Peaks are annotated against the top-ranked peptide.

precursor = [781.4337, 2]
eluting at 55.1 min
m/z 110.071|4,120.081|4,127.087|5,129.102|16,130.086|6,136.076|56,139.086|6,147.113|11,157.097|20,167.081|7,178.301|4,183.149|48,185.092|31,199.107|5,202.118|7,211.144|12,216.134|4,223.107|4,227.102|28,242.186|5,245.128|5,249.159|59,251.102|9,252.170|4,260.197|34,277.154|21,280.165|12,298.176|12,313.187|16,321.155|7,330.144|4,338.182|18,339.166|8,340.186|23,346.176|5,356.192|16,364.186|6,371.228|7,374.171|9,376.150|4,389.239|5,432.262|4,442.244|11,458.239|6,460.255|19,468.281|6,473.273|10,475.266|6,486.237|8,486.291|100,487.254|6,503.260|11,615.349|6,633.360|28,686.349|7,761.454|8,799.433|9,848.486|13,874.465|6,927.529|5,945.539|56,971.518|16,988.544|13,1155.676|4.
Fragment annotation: no assignments
Matches: no peptide assigned
Precursor neutral mass: 1560.853 Da

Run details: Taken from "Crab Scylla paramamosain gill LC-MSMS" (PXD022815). Sampled organism(s): Scylla paramamosain. Digested with trypsin. Peptides were fragmented with HCD and the spectra were recorded on Orbitrap Fusion Lumos.